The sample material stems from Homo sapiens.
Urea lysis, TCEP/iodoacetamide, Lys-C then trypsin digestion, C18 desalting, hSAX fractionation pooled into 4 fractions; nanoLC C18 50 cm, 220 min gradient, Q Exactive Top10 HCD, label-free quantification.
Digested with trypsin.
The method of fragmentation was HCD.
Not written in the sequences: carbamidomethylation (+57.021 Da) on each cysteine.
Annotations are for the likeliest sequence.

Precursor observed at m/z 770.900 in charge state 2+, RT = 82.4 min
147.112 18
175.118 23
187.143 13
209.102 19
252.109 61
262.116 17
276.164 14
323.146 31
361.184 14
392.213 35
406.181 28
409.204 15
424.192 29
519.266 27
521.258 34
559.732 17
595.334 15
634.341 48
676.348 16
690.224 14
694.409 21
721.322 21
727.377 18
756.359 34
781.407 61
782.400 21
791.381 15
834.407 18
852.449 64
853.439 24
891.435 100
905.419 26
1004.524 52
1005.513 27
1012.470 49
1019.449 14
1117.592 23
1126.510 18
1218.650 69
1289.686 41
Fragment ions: y1+ (175.12), y2+ (276.16), y6+ (721.32), y7+ (834.41), y8+ (891.44), y9+ (1004.52), y10+ (1117.59), y11+ (1218.65), y12+ (1289.69), b2+ (252.11), b3+ (323.15), b4+ (424.19), y7-NH3++ (409.20), b4-H2O+ (406.18), b5-H2O+ (519.27), HA internal (209.10)
Proposed peptide: [Carbamyl]-AHATLLGLANMETR
Probability correct: 0.99
Alternatives: none
Modifications: carbamylation on the N-terminus
Formula: C64H109N21O21S
Matched intensity: 48%
Protein match: Nuclear pore complex protein Nup133 (NUP133, Q8WUM0)
Position in protein: 949-962
Organism: Homo sapiens
Measured neutral mass: 1539.785 Da